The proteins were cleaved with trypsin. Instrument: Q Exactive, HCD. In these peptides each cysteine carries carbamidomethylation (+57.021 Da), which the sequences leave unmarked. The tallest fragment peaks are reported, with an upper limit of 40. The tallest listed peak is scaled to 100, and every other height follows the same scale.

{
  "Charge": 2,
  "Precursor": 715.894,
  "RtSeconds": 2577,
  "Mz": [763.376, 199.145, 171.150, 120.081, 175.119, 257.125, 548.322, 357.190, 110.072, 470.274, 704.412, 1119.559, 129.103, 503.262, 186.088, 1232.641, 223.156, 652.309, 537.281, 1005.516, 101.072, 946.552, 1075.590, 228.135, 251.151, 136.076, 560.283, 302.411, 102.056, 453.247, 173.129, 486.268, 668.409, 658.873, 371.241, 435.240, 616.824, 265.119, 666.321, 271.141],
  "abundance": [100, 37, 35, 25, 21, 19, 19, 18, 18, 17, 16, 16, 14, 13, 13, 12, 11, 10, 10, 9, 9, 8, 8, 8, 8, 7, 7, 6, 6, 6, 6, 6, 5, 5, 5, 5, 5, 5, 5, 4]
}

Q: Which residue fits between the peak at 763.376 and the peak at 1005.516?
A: The two peaks differ by 242.140; this matches lysine (K) with a diglycine remnant of ubiquitin, residue mass 242.138.

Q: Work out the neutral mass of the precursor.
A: The neutral mass is 1429.773 Da, from (m/z − 1.00728) × 2.

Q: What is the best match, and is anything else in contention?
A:
1. VVINK(gg)PESAGFR: 99%

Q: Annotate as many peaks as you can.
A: 102.056 is immonium E | 120.081 is immonium F | 171.150 is a2+ | 175.119 is y1+ | 199.145 is b2+ | 228.135 is int(IN) | 357.190 is int(NK(gg)) | 470.274 is int(INK(gg)) | 503.262 is y8++ | 537.281 is y5+ | 560.283 is y9++ | 616.824 is y10++ | 666.321 is y6+ | 668.409 is b5+ | 763.376 is y7+ | 1005.516 is y8+ | 1119.559 is y9+ | 1232.641 is y10+

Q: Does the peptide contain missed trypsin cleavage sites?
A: There are none.